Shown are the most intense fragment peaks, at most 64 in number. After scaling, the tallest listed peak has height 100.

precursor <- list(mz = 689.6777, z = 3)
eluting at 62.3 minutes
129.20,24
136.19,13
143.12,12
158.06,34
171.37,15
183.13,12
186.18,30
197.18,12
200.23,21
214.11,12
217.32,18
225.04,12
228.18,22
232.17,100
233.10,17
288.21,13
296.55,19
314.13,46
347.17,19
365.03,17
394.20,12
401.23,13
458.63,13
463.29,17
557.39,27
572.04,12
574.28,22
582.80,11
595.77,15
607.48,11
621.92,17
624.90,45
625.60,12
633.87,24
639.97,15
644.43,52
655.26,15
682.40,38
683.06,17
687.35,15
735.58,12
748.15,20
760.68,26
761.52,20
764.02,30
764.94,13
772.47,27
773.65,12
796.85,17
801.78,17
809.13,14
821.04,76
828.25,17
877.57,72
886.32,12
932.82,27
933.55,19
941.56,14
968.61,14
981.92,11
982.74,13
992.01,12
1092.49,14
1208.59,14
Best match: NAQLNYDFTEVKSPIN[+0.9840]GR
ID confidence: secure
PTMs: deamidation on N16
Molecular formula: C90H139N25O31
Bonds covered: 11 of 17
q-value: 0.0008
Measured neutral mass: 2066.011 Da
Order not fixed by the main ion series: N1-A2, F8-V11, P14-I15, G17-R18
Fragment annotation: y(2) +GR at 232.17 | y(3) +N[+0.9840] at 347.17 | y(5) +PI at 557.39 | y(6) +S at 644.43 | y(7) +K at 772.47 | y(11)++ at 624.90 | y(12)++ +D at 682.40 | y(13)++ +Y at 764.02 | y(14)++ +N at 821.04 | y(15)++ +L at 877.57 | y(16)++ +Q at 941.56 | b(2) +NA at 186.18 | b(3) +Q at 314.13 | b(6)-NH3 at 687.35 | a(2) at 158.06 | y(2)-H2O or b(4)++ at 214.11 | imm. Y at 136.19 | y(7) isotope at 773.65

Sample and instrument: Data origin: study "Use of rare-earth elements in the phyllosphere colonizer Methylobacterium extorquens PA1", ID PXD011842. Derived from Methylorubrum extorquens PA1. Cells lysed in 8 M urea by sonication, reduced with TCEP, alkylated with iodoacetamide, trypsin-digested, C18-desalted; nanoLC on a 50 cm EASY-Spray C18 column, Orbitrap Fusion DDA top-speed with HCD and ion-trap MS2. Recorded for this sample: strain: PA1; material: bacterial cells. Proteolysis: trypsin. These are HCD spectra acquired on Orbitrap Fusion. Fragment tolerance: 0.5 m/z.